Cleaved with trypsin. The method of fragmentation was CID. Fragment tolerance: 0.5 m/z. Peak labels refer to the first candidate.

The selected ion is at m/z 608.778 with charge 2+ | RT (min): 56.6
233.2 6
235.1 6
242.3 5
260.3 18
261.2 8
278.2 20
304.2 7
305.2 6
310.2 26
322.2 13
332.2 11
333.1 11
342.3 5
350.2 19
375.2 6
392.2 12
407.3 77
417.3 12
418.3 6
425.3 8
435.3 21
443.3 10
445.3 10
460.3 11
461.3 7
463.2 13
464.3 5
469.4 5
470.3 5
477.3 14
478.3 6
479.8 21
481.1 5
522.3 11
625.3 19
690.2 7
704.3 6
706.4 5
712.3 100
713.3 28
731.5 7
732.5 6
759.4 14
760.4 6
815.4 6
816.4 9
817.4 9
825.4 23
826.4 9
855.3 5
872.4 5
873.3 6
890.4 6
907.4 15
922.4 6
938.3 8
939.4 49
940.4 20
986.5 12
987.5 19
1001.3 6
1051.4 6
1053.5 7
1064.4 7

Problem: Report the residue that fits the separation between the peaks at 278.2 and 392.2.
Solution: The peaks are 114.0 apart, matching asparagine (N) with residue mass 114.0.

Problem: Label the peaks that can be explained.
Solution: 310.2 (y2); 425.3 (y3); 625.3 (y5); 712.3 (y6); 825.4 (y7); 939.4 (y8); 470.3 (y8²⁺); 1053.5 (y9); 278.2 (b2); 392.2 (b3); 907.4 (b8); 922.4 (y8-NH3); 260.3 (b2-H2O); 375.2 (b3-NH3); 704.3 (b6-NH3); 890.4 (b8-NH3); 477.3 (a4); 713.3 (y6 13C); 826.4 (y7 13C); 940.4 (y8 13C)

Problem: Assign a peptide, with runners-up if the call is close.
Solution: YNNLSEADYK 99%

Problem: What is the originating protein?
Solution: NAD(P)-dependent oxidoreductase (B9G79_04725, A0A1Z3N606, Bdellovibrio bacteriovorus), residues 219 to 228.

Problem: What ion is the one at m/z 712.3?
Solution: The peak at m/z 712.3 comes from y6, that is, the last 6 residues (SEADYK), charge 1+.

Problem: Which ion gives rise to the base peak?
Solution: The peak at m/z 712.3 is y6: the last 6 residues (SEADYK), charge 1+.

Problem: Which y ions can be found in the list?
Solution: y2, y3, y5, y6, y7, y8 and y9.